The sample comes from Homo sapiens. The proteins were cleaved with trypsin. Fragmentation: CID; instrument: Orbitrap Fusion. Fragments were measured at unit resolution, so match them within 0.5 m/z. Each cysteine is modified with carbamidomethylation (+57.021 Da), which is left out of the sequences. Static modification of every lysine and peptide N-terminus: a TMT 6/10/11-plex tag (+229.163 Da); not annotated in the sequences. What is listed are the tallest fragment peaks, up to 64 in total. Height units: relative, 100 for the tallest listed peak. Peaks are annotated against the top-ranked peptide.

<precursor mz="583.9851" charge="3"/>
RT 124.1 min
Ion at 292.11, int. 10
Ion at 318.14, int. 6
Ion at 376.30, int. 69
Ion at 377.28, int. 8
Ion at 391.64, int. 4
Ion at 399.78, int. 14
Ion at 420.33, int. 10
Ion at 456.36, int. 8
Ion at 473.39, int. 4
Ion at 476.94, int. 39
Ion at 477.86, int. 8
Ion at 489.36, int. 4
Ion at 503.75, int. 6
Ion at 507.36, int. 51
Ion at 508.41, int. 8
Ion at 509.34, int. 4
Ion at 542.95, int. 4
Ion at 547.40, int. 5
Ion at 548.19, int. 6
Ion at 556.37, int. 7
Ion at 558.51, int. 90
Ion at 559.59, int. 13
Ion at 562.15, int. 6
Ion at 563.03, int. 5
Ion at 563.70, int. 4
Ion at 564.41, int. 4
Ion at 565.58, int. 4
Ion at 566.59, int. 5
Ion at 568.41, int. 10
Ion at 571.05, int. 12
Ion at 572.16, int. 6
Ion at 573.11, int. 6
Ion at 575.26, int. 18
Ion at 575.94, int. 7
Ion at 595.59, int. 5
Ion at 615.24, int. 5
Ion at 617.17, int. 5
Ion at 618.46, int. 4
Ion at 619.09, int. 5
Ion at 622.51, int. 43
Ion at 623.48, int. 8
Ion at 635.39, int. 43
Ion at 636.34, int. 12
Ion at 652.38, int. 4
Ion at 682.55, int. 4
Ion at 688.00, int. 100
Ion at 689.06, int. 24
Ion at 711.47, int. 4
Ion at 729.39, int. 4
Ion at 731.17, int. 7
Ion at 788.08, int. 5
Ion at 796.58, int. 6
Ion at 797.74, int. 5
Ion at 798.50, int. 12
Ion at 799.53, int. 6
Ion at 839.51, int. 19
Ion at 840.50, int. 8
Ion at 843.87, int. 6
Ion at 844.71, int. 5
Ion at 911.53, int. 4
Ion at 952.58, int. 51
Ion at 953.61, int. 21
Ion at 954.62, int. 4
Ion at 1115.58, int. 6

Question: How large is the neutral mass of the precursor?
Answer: Evaluating 3 × (m/z − 1.00728) gives 1748.933 Da.

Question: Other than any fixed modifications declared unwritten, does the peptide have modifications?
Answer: The answer is no.

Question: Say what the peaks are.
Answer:
376.30  y1
507.36  y2
635.39  y3
798.50  y4
399.78  y4(2+)
911.53  y5
456.36  y5(2+)
564.41  b3
711.47  b4
839.51  b5
420.33  b5(2+)
952.58  b6
476.94  b6(2+)
1115.58  b7
558.51  b7(2+)
622.51  b8(2+)
688.00  b9(2+)
489.36  y2-H2O
547.40  b3-NH3
377.28  y1+i
508.41  y2+i
636.34  y3+i
799.53  y4+i
840.50  b5+i
953.61  b6+i

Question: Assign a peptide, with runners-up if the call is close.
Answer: YGNFQLYQMK (prob. 99%)

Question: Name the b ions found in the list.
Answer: b3, b4, b5, b6, b7, b8 and b9.

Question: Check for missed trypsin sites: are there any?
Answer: None were missed.

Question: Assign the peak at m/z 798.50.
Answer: Peak at m/z 798.50, assigned y4: the last 4 residues (YQMK), charge 1+.